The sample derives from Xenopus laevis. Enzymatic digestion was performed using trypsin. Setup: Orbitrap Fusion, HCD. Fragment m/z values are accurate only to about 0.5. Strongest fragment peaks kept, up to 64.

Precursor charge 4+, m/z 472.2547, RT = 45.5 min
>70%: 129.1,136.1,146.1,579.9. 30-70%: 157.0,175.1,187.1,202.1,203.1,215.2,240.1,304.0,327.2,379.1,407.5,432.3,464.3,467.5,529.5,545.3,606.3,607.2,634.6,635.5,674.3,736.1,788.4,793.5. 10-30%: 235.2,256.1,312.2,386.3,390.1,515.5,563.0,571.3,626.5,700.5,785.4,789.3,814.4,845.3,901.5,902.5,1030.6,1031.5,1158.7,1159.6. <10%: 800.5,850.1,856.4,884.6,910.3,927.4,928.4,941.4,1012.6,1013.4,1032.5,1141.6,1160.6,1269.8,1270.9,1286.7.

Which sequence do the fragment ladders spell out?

Precursor m/z 472.2547 at 4+ works out to 1884.990 Da neutral mass.

Reading from the C-terminal end, the y series starts at water plus a proton (19.018):
y1 175.1: +156.1 = R
y2 304.0: +128.9 = E
y3 432.3: +128.3 = K/Q
y4 545.3: +113.0 = L/I
y5 674.3: +129.0 = E
y6 788.4: +114.1 = N
y7 901.5: +113.1 = L/I
y8 1030.6: +129.1 = E
y9 1158.7: +128.1 = K/Q
y10 1286.7: +128.0 = K/Q
Interval from the last y ion to the full peptide (MH+): 599.3 = unidentified residues

Putting the steps together: [599.3](K/Q)(K/Q)ELNEL(K/Q)ER. This is not a full sequence. I and L are not distinguished.

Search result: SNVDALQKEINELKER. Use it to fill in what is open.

SNVDAL accounts for the 599.3 gap (calc. 599.291).
Peptide mass: 1884.991 Da (calculated).

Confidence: 0.99
Fragment matches: y_1 at 175.1, y_2 at 304.0, y_3 at 432.3, y_4 at 545.3, y_5 at 674.3, y_6 at 788.4, y_7 at 901.5, y_8 at 1030.6, y_9 at 1158.7, y_9(2+) at 579.9, y_10 at 1286.7, y_11(2+) at 700.5, y_11(3+) at 467.5, y_12(2+) at 736.1, y_13(2+) at 793.5, y_13(3+) at 529.5, b_2 at 202.1, b_11(2+) at 607.2, y_7-NH3 at 884.6, y_8-H2O at 1012.6, y_9-NH3 at 1141.6, y_6 13C at 789.3, y_7 13C at 902.5, y_9 13C at 1159.6